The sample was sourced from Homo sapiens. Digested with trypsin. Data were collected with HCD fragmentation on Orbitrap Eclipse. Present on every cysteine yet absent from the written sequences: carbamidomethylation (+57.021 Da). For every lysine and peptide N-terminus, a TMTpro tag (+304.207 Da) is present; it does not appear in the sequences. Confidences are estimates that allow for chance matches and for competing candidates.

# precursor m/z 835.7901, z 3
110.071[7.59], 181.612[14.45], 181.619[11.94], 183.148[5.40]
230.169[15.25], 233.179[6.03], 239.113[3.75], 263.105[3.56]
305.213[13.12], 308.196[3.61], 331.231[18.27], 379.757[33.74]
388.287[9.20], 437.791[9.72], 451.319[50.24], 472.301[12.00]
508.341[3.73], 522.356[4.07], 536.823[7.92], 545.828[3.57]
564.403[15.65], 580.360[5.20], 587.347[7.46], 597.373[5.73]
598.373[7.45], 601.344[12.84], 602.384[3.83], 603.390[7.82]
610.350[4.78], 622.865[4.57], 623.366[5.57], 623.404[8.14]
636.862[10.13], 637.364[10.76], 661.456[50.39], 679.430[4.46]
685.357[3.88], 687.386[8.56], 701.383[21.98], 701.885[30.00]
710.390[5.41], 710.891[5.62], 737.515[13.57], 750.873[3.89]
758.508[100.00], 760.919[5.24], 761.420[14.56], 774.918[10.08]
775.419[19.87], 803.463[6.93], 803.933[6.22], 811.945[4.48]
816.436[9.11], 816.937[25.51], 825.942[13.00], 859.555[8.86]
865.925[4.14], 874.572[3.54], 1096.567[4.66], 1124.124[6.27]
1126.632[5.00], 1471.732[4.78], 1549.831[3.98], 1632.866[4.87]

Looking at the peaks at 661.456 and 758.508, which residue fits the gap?
A gap of 97.052 fits proline (P), residue mass 97.053.

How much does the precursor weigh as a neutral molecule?
The expression (m/z − 1.00728) × 3 evaluates to 2504.348 Da.

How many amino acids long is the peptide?
Number of residues: 13.

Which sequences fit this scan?
KHS(+79.97)EEAEFTPPLK
Confidence in the match: high, 99%

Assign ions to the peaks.
mz,ion
110.071,imm H
305.213,cleaved tag
308.196,PPL internal
331.231,y3++
379.757,y4++
437.791,b2++
451.319,y1
472.301,b3-H3PO4++
536.823,b4-H3PO4++
564.403,y2
601.344,b5-H3PO4++
636.862,b6-H3PO4++
637.364,b6-H3PO4++ isotope
661.456,y3
701.383,b7-H3PO4++
701.885,b7-H3PO4++ isotope
737.515,b1
758.508,y4
774.918,b8-H3PO4++
859.555,y5
874.572,b2

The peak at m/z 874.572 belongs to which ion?
The identity of the m/z 874.572 peak is b2: the first 2 residues (KH), charge 1+.

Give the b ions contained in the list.
b1 and b2.

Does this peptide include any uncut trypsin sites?
The enzyme failed to cut after K1, giving a count of 1.